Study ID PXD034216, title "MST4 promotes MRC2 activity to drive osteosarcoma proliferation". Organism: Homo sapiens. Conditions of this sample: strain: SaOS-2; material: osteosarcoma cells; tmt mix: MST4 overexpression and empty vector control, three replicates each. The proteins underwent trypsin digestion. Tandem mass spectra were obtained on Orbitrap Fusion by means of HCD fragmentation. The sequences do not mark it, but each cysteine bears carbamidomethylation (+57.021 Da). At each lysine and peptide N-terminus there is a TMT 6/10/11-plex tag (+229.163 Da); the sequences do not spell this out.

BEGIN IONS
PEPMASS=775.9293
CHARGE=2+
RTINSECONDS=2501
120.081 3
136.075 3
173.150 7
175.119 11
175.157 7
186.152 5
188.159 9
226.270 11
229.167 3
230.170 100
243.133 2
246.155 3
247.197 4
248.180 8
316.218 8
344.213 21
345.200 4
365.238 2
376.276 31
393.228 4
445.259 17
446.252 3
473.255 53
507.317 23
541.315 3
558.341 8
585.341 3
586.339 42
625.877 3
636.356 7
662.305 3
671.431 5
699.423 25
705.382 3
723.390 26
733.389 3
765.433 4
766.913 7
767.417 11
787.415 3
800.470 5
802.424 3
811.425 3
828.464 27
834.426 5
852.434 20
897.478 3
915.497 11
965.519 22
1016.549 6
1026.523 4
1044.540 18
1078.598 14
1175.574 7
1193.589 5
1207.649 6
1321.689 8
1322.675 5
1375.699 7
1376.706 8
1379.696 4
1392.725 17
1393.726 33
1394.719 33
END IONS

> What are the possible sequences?
NELLESEMK
Chance of being right: 99%

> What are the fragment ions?
whole tag at 230.17, b(2) at 473.26, b(3) at 586.34, y(1) at 376.28, b(5) at 828.46, y(4) at 723.39, b(4) at 699.42, y(2) at 507.32, y(6) at 965.52, b(1) at 344.21, y(5) at 852.43, b(7) at 1044.54, a(2) at 445.26, y(7) at 1078.60, b(6) at 915.50, parent-NH3++ at 767.42, a(3) at 558.34, a(1) at 316.22, y(3) at 636.36, b(8) at 1175.57, parent-H2O++ at 766.91, y(8) at 1207.65, a(7) at 1016.55, y(5)-H2O at 834.43, a(5) at 800.47, a(4) at 671.43, b(7)-H2O at 1026.52, b(6)-H2O at 897.48, y(4)-H2O at 705.38, internal EL at 243.13

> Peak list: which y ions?
y1, y2, y3, y4, y5, y6, y7 and y8.

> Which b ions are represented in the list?
b1, b2, b3, b4, b5, b6, b7 and b8.

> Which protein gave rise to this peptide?
Golgin subfamily B member 1 (GOLGB1, Q14789), residues 1951 to 1959.

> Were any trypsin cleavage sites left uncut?
Zero missed sites.